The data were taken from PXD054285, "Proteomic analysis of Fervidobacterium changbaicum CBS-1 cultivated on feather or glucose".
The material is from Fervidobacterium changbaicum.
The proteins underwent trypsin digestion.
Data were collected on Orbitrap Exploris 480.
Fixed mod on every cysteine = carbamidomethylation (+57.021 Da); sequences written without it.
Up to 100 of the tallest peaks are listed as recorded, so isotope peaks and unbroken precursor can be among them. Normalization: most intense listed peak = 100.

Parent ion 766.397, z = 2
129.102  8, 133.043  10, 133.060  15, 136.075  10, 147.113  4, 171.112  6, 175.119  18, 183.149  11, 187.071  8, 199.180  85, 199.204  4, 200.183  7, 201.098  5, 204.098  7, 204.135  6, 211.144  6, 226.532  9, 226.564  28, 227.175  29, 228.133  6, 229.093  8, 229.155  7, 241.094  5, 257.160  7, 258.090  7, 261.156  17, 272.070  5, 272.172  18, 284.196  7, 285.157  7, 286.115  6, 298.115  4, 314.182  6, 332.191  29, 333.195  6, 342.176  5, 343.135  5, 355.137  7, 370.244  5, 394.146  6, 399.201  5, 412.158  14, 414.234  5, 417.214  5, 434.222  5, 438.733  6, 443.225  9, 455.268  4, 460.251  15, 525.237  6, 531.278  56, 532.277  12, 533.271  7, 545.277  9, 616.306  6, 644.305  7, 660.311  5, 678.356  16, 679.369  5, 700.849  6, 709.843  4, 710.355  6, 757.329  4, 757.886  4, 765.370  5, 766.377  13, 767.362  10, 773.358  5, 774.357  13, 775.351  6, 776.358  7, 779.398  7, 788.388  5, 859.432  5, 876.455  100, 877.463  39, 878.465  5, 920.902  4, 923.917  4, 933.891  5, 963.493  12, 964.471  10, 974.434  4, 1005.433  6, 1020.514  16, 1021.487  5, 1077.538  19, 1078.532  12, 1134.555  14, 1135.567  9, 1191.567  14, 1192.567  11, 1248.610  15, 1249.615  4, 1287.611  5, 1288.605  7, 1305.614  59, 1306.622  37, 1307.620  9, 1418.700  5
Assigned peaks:
* 876.455 = y9
* 199.180 = a2
* 1305.614 = y16
* 531.278 = y6
* 877.463 = y9 M+1
* 1306.622 = y16 M+1
* 332.191 = y4
* 227.175 = b2
* 1077.538 = y12
* 261.156 = y3
* 1020.514 = y11
* 678.356 = y7
* 460.251 = y5
* 1248.610 = y15
* 1134.555 = y13
* 1191.567 = y14
* 532.277 = y6 M+1
* 963.493 = y10
* 1078.532 = y12 M+1
* 1192.567 = y14 M+1
* 1135.567 = y13 M+1
* 443.225 = y5-NH3
* 1307.620 = y16 M+2
* 129.102 = y1-H2O
* 229.093 = int(GGGG)
* 1288.605 = y16-NH3
* 285.157 = int(LGGG)
* 644.305 = y16-H2O²⁺
* 779.398 = y8
* 200.183 = a2 M+1
* 284.196 = b3
* 228.133 = int(LGG)
* 438.733 = y9²⁺
* 314.182 = y4-H2O
* 171.112 = int(LG)
* 204.135 = y2
* 616.306 = int(PTFAQA)
* 333.195 = y4 M+1
* 700.849 = y17-H2O²⁺
* 417.214 = int(PTFA)
* 1418.700 = y17
* 859.432 = y9-NH3
* 1287.611 = y16-H2O
* 878.465 = y9 M+2
* 147.113 = y1
* 1249.615 = y15 M+1
* 455.268 = b6
* 709.843 = y17²⁺
* 757.886 = p-NH3²⁺
What it could be:
* ILGGGGGGSPTFAQAGGK, 99%
Elemental formula: C66H106N20O22
Theoretical neutral mass: 1530.7791 Da
Matched intensity: 67%
Cleavages seen: 17 of 17
From protein: Alanine--tRNA ligase (alaS, A0AAE5XBR6)
Observed mass: 1530.779 Da